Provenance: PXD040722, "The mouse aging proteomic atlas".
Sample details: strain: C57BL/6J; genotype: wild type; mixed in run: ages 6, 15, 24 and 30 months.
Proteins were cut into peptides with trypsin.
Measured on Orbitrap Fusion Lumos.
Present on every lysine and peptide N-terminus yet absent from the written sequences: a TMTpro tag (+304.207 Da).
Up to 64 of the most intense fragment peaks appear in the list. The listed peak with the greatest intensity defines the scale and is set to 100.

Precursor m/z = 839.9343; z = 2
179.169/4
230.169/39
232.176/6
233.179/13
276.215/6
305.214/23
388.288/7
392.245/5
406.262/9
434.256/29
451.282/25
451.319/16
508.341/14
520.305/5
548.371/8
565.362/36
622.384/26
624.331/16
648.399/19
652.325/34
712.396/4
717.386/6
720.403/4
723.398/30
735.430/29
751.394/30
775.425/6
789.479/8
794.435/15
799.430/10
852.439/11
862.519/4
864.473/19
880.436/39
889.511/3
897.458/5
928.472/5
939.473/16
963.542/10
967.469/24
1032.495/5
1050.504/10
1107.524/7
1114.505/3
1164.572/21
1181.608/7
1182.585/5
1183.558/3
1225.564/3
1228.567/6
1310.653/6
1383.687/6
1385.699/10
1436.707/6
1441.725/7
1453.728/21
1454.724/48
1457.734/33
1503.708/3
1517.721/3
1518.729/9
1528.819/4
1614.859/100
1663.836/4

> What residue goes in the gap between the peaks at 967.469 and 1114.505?
The spacing comes out at 147.036. That corresponds to methionine (M) with oxidation, residue mass 147.035.

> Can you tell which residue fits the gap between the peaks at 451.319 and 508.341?
The distance between the peaks is 57.022, which fits the residue mass of glycine (G), 57.021.

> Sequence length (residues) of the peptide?
Length: 9 residues.

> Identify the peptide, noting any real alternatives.
EW[Dioxidation]VESM[Oxidation]GGK (strong, 90%)

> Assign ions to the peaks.
y1 (451.32), y2 (508.34), y3 (565.36), y4 (712.40), y5 (799.43), y6 (928.47), b1 (434.26), b2 (652.33), b3 (751.39), b4 (880.44), b5 (967.47), b6 (1114.51), y4-CH4SO (648.40), y5-CH4SO (735.43), y6-CH4SO (864.47), y7-CH4SO (963.54), y8-CH4SO (1181.61), b6-CH4SO (1050.50), b7-CH4SO (1107.52), a1 (406.26), a2 (624.33), a3 (723.40), a4 (852.44), a5 (939.47), whole tag (305.21)

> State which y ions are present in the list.
y1, y2, y3, y4, y5 and y6.

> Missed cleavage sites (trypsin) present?
None present.